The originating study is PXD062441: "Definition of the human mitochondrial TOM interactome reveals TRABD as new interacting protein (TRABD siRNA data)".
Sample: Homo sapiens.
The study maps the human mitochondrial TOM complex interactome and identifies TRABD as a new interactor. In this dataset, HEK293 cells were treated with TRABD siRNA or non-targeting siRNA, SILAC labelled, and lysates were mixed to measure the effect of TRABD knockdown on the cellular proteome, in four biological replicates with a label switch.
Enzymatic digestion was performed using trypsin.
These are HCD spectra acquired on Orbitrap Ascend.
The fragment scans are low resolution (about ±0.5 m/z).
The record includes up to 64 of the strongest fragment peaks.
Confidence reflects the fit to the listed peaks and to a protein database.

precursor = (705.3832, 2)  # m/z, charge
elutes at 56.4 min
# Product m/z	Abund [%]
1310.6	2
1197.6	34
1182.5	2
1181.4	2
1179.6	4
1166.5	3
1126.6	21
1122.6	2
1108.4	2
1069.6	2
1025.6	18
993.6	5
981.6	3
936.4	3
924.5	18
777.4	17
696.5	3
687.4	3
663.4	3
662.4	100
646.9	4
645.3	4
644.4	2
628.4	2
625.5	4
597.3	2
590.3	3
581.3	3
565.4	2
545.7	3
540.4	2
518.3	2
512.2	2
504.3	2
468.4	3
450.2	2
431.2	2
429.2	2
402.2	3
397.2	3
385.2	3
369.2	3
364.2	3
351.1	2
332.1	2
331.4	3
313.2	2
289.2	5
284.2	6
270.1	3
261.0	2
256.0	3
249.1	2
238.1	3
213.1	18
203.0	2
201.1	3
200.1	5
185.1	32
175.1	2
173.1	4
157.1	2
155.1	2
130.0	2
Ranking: {"SSLEGPTILDIEK[+8.0142]": 0.90}
Chemical formula: C55[13C]6H104N12[15N]2O23 | Precursor mass error: -1.6 ppm | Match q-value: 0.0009 | Neutral mass: 1408.752 Da | Residues whose order the peaks leave open: P6-I8
Labelled peaks: y1 155.1 | b2-H2O 157.1 | b2 175.1 | b3-H2O 270.1 | y2 284.2 | y3 397.2 | y4 512.2 | y5 625.5 | p-H2O++ 696.5 | y8 936.4 | y9 993.6 | y10 1122.6 | b11 1126.6